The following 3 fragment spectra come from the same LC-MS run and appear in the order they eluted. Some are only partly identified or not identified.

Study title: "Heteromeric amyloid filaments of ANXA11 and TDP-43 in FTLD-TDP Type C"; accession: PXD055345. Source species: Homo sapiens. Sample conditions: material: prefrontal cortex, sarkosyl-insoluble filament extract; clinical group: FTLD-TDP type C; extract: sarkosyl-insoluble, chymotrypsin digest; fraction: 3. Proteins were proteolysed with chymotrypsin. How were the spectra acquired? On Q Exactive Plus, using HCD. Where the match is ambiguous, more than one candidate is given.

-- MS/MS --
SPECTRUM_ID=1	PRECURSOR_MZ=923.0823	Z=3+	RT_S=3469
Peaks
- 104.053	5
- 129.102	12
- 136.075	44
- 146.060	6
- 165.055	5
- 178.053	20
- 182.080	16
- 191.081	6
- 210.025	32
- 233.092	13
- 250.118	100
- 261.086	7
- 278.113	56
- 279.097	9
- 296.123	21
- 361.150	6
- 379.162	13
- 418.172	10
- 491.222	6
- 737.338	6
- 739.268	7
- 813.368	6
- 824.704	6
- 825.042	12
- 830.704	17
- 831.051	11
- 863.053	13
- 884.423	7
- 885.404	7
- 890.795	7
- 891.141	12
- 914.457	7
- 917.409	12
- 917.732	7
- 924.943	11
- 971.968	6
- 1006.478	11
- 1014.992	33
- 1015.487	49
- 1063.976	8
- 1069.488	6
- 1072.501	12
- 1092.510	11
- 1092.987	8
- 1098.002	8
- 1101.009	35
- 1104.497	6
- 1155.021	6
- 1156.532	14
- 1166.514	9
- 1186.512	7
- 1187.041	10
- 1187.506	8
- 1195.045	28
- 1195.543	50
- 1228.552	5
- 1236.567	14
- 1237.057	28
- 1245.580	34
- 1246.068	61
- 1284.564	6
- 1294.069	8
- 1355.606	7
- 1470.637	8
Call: NYTGMGN[Deamidated]STNKKDAQSNAARDFVNY
ID confidence: 75%
Alternative assignments: NYTGMGNSTN[Deamidated]KKDAQSNAARDFVNY - 20%
Too few site-determining ions to place the modification firmly.
Matched peaks for the first candidate: 182.080 y1, 296.123 y2, 884.423 y7, 1069.488 y9, 1156.532 y10, 1470.637 y13, 1014.992 y18++, 1072.501 y19++, 1101.009 y20++, 1166.514 y21++, 1195.045 y22++, 1245.580 y23++, 278.113 b2, 379.162 b3, 739.268 b7, 1187.041 b22++, 1236.567 b23++, 279.097 y2-NH3, 1006.478 y18-NH3++, 1063.976 y19-NH3++, 1092.510 y20-NH3++, 1186.512 y22-NH3++, 1237.057 y23-NH3++, 261.086 b2-NH3, 361.150 b3-H2O, 418.172 b4-H2O, 1104.497 b21-H2O++, 1284.564 b24-H2O++, 250.118 a2, 917.409 precursor-NH3+++, 104.053 imm. M, 136.075 imm. Y, 1015.487 y18++ isotope, 1195.543 y22++ isotope

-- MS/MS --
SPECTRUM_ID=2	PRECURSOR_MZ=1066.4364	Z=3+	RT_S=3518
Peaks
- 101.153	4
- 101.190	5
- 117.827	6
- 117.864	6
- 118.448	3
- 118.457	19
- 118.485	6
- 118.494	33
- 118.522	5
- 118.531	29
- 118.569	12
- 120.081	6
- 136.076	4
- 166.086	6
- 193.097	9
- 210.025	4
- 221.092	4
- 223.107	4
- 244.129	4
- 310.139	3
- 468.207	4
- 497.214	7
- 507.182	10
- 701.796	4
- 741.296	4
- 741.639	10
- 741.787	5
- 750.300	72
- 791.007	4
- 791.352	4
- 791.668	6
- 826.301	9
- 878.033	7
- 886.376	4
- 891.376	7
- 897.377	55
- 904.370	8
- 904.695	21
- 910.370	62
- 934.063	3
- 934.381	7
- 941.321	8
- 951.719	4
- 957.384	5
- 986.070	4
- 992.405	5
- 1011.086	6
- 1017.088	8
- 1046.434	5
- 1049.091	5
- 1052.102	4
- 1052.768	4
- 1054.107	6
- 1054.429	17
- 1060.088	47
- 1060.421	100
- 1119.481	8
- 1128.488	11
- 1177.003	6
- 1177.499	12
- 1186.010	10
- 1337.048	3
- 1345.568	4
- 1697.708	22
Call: GYGNDGFDDRMRDGRGMGGHGYGGAGDASSGF selected as M+1
ID confidence: 90%
Matched peaks: 166.086 y1, 223.107 y2, 310.139 y3, 468.207 y5, 1697.708 y19, 1128.488 y23++, 1186.010 y24++, 1345.568 y27++, 221.092 b2, 507.182 b5, 826.301 b8, 941.321 b9, 750.300 b13++, 1119.481 y23-H2O++, 1177.003 y24-H2O++, 1337.048 y27-NH3++, 741.296 b13-H2O++, 741.787 b13-NH3++, 193.097 a2, 1060.421 precursor-NH3+++, 120.081 imm. F, 136.076 imm. Y, 1177.499 y24-H2O++ isotope

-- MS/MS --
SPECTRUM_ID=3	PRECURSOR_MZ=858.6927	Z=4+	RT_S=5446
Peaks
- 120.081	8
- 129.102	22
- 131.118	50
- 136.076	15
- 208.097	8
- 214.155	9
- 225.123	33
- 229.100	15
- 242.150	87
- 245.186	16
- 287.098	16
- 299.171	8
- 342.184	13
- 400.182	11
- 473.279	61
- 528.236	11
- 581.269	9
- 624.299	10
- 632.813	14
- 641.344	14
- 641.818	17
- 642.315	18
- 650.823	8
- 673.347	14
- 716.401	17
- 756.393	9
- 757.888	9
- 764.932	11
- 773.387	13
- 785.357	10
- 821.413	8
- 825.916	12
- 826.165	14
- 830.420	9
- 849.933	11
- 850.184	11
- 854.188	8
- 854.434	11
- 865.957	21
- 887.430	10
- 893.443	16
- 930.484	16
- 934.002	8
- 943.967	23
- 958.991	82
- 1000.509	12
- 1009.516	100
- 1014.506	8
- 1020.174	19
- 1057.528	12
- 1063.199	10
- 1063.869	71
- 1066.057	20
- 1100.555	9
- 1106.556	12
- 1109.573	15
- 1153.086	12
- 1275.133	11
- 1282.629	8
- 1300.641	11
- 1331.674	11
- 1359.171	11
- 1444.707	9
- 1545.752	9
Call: IQGNDLKIDESSLTGESDQVRKSVDKDPMLL selected as M+1
ID confidence: 99%
Matched peaks: 245.186 y2, 473.279 y4, 716.401 y6, 764.932 y13++, 865.957 y15++, 958.991 y17++, 1009.516 y18++, 673.347 y18+++, 1066.057 y19++, 1109.573 y20++, 1153.086 y21++, 1275.133 y23++, 1331.674 y24++, 1063.869 y29+++, 1106.556 y30+++, 242.150 b2, 299.171 b3, 528.236 b5, 1300.641 b12, 650.823 b12++, 757.888 b14++, 1100.555 b30+++, 1000.509 y9-NH3, 225.123 b2-NH3, 624.299 b6-NH3, 1282.629 b12-H2O, 641.818 b12-H2O++, 642.315 b12-NH3++, 214.155 a2, 854.188 precursor-NH3++++, 229.100 internal-PM, 287.098 internal-GND, 342.184 internal-PML, 400.182 internal-GNDL, 854.434 precursor-NH3++++ isotope